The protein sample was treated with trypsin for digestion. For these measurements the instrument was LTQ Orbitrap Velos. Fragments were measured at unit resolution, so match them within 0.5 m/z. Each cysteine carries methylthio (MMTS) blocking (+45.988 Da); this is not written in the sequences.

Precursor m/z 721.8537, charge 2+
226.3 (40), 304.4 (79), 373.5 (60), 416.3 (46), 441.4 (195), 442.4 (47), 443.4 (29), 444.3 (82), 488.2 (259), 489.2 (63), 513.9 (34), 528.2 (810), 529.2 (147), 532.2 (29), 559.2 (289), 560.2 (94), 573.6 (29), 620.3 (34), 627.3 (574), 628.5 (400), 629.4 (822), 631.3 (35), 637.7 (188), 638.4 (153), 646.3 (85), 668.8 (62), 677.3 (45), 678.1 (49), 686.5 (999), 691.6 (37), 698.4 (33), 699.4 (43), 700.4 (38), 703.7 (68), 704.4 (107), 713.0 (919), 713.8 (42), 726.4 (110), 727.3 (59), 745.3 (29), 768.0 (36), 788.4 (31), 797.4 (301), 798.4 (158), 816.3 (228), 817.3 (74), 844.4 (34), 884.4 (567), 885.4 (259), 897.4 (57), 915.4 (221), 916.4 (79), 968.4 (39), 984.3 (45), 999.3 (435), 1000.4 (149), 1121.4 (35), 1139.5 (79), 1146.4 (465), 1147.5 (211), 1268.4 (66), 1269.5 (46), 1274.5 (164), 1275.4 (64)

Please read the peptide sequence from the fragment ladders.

The precursor m/z of 721.8537 at charge 2+ translates to a neutral mass of 1441.693 Da.

y series, read from the C-terminus, starting from water plus a proton (19.018):
y 528.2: +509.2 = residues not identified by this step
y 627.3: +99.1 = V
y 726.4: +99.1 = V
y 797.4: +71.0 = A
y 884.4: +87.0 = S
y 999.3: +114.9 = D
y 1146.4: +147.1 = F
y 1274.5: +128.1 = K/Q
MH+ exceeds the last y ion by 168.2, corresponding to perhaps A + P (order unknown)

From the N-terminus, the b series, with one proton (1.007) as its origin:
b 444.3: +443.3 = residues not identified by this step
b 559.2: +114.9 = D
b 646.3: +87.1 = S
b 816.3: +170.0 = perhaps A + V, or G + L/I (order unknown)
b 915.4: +99.1 = V
b 1139.5: +224.1 = perhaps H + S (order unknown)
b 1268.4: +128.9 = E
Delta mass, final b ion to full peptide (MH+ minus water): 156.3 = R

Partial sequence: [gap 168.2](K/Q)FDSAVV[gap 224.1]ER.

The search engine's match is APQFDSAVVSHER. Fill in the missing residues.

AP accounts for the 168.2 gap (calc. 168.090).
SH accounts for the 224.1 gap (calc. 224.091).
Peptide mass: 1441.695 Da (calculated).

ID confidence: 0.99
Peak assignments:
y4: 528.2
y5: 627.3
y6: 726.4
y7: 797.4
y8: 884.4
y9: 999.3
y10: 1146.4
y11: 1274.5
y11++: 637.7
y12++: 686.5
b4: 444.3
b5: 559.2
b6: 646.3
b8: 816.3
b9: 915.4
b11: 1139.5
b12: 1268.4
b9-H2O: 897.4
b10-H2O: 984.3
b11-H2O: 1121.4
precursor-H2O++: 713.0
y4 M+1: 529.2
b5 M+1: 560.2
y6 M+1: 727.3
y7 M+1: 798.4
b8 M+1: 817.3
y8 M+1: 885.4
b9 M+1: 916.4
y9 M+1: 1000.4
y10 M+1: 1147.5
b12 M+1: 1269.5
y11 M+1: 1275.4